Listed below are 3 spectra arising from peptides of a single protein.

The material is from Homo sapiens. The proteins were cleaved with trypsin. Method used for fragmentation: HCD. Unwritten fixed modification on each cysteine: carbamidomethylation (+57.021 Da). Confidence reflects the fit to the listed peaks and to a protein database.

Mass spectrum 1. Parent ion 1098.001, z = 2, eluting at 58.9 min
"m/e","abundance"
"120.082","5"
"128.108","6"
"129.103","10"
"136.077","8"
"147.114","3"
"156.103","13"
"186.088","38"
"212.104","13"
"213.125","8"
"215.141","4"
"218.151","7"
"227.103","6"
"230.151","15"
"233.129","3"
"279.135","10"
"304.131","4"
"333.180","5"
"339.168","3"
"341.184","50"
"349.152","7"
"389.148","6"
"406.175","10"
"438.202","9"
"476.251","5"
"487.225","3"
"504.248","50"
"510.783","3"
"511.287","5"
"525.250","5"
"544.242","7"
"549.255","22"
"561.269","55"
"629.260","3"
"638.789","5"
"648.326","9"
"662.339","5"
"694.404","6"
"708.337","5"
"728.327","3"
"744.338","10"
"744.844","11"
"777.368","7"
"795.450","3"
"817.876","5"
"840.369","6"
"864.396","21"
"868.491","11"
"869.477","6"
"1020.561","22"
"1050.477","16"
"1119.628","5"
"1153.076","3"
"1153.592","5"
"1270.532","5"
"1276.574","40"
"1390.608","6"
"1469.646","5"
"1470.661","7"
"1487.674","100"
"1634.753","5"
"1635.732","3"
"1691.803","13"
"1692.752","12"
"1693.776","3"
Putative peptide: (ac)-LGQYGFPNPEWSEVSEDAK
Estimated probability: 0.99
Peak assignments:
* 1487.67 = y13
* 561.27 = b5
* 504.25 = b4
* 341.18 = b3
* 1276.57 = y11
* 186.09 = int. GQ
* 549.26 = y5
* 864.40 = y8
* 1050.48 = y9
* 156.10 = b1
* 212.10 = int. PN
* 744.84 = y13 2+ isotope
* 129.10 = y1-H2O
* 406.18 = int. GQYG
* 744.34 = y13 2+
* 438.20 = int. PNPE
* 648.33 = y6
* 136.08 = imm(Y)
* 213.13 = b2
* 1470.66 = y13-NH3
* 349.15 = int. GQY
* 544.24 = b5-NH3
* 218.15 = y2
* 777.37 = y7
* 1390.61 = y12
* 227.10 = int. PE
* 128.11 = a1
* 817.88 = y14 2+
* 333.18 = y3
* 1634.75 = y14
* 638.79 = y11 2+
* 708.34 = b6
* 1469.65 = y13-H2O
* 120.08 = imm(F)
* 476.25 = a4
* 487.23 = b4-NH3
* 147.11 = y1
* 629.26 = int. PEWSE
* 728.33 = int. PEWSEV

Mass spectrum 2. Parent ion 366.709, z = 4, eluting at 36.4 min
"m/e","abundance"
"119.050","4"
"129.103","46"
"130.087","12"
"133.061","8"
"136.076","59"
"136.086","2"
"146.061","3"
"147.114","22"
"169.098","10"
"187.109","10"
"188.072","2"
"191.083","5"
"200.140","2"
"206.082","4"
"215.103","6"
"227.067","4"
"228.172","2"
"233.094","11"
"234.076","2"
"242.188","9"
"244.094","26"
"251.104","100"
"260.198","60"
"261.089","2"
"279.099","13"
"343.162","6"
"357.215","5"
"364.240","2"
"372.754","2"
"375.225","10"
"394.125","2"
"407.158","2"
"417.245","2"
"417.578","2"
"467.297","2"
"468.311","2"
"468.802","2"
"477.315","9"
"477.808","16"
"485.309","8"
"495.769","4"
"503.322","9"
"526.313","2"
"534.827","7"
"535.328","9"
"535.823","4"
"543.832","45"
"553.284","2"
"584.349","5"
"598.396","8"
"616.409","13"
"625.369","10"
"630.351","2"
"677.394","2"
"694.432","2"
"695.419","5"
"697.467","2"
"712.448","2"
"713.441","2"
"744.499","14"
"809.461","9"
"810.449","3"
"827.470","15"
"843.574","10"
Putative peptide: VDYDQVKIKDLK
Estimated probability: 0.99
Peak assignments:
* 251.10 = int. DY-CO
* 260.20 = y2
* 136.08 = imm(Y)
* 129.10 = y1-H2O
* 543.83 = y9 2+
* 244.09 = int. DQ
* 147.11 = y1
* 477.81 = y8-NH3 2+
* 744.50 = y6
* 279.10 = int. DY
* 616.41 = y5
* 130.09 = y1-NH3
* 187.11 = a2
* 625.37 = y10 2+
* 375.23 = y3
* 843.57 = y7
* 535.33 = y9-H2O 2+ isotope
* 503.32 = y4
* 242.19 = y2-H2O
* 477.32 = y8-H2O 2+
* 485.31 = y4-H2O
* 598.40 = y5-H2O
* 534.83 = y9-H2O 2+
* 215.10 = b2
* 343.16 = int. DQV
* 357.22 = y3-H2O
* 417.58 = y10 3+ isotope
* 228.17 = int. VK
* 407.16 = int. YDQ
* 417.25 = y10 3+
* 394.13 = int. DYD
* 364.24 = y6-NH3 2+
* 372.75 = y6 2+

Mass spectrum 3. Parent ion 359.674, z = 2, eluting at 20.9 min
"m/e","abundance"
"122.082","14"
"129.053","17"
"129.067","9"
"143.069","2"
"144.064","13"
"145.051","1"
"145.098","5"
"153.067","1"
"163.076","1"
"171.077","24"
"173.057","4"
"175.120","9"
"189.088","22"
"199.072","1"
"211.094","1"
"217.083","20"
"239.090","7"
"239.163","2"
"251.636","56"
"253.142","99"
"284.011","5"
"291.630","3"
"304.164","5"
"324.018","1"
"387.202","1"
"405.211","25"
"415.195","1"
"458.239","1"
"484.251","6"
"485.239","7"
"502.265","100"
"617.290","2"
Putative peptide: TDPTER
Estimated probability: 0.99
Peak assignments:
* 502.27 = y4
* 251.64 = y4 2+
* 405.21 = y3
* 189.09 = a2
* 217.08 = b2
* 175.12 = y1
* 485.24 = y4-NH3
* 484.25 = y4-H2O
* 304.16 = y2
* 617.29 = y5
* 199.07 = b2-H2O
* 387.20 = y3-H2O

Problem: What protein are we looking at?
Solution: MAP kinase-activated protein kinase 3 (MAPKAPK3, Q16644).

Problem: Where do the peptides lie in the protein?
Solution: LGQYGFPNPEWSEVSEDAK (260-278), TDPTER (287-292), VDYDQVKIKDLK (344-355).

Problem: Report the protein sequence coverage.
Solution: 37 of 382 residues, which is 10%.